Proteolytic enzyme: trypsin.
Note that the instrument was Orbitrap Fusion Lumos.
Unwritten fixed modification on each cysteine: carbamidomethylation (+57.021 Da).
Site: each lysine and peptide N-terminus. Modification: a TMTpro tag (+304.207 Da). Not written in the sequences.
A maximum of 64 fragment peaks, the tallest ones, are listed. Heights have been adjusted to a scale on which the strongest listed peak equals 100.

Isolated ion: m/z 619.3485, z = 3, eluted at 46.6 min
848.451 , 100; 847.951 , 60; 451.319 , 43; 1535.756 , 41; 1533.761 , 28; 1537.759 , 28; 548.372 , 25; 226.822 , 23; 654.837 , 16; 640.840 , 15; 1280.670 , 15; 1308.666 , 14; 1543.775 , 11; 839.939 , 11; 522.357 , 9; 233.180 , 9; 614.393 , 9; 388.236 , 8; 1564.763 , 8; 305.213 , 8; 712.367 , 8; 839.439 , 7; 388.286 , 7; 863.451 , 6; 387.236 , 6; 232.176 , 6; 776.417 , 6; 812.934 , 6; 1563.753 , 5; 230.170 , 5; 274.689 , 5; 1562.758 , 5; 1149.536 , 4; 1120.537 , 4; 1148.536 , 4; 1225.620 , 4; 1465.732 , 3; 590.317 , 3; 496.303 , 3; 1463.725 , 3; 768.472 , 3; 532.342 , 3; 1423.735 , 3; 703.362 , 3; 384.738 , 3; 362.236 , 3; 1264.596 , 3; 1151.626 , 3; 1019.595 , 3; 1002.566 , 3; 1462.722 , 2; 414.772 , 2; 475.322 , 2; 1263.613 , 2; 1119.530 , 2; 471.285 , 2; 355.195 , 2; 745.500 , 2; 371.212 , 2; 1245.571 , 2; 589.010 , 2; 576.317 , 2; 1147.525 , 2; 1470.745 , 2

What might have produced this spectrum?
{"GIRPGAYCEPK": "99%"}

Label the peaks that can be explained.
274.689: y2²⁺
305.213: intact tag
362.236: b1
384.738: b5-NH3²⁺
451.319: y1
475.322: b2
548.372: y2
590.317: b8²⁺
614.393: b3-NH3
654.837: b9²⁺
703.362: b10²⁺
768.472: b5-NH3
1002.566: b7-NH3
1019.595: b7
1225.620: y8
1280.670: a9
1308.666: b9

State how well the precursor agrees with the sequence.
The calculated value is m/z 619.3497, and the resulting error is -1.9 ppm.

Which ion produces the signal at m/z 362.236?
The peak at m/z 362.236 is assigned to b1, which represents the first residue (G), charge 1+.

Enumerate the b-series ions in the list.
b1, b2, b7, b8, b9 and b10.